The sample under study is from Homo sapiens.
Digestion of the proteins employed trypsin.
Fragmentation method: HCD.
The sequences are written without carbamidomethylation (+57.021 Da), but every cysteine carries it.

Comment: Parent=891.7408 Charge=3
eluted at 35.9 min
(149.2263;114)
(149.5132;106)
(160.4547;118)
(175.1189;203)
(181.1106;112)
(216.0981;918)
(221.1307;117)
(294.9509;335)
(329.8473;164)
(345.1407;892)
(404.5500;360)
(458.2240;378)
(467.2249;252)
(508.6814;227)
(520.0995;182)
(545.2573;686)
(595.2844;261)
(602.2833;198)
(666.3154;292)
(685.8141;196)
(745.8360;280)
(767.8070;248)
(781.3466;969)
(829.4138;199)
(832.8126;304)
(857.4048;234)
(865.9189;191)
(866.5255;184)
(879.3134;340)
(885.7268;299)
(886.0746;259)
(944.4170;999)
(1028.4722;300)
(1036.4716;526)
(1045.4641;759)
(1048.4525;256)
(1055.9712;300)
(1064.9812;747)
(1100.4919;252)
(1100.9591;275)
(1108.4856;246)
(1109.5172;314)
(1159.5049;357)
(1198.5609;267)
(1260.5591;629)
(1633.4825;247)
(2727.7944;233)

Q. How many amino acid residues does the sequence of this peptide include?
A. The peptide is 25 residues long.

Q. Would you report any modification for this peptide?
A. None to report.

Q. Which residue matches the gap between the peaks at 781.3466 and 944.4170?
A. The residue mass of tyrosine (Y) is 163.0633, which matches the gap of 163.0704.

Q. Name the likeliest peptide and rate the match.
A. SQELSGPASNGGISQTNTYDAQYER [near certain, 99%]

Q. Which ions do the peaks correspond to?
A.
ion	m/z
y1	175.1189
b2	216.0981
b3	345.1407
b4	458.2240
y3	467.2249
b5	545.2573
y4	595.2844
b6	602.2833
y5	666.3154
y11-18^2	685.8141
y6	781.3466
b9	857.4048
p-18^3	885.7268
p-17^3	886.0746
y7	944.4170
b11	1028.4722
y19^2	1036.4716
y8	1045.4641
y20-18^2	1055.9712
y20^2	1064.9812
y21^2	1108.4856
y9	1159.5049
b13	1198.5609
y10	1260.5591

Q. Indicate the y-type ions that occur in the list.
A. y1, y3, y4, y5, y6, y7, y8, y9, y10, y19, y20 and y21.

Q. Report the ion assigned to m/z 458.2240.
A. m/z 458.2240 is labelled b4, which refers to the first 4 residues (SQEL), charge 1+.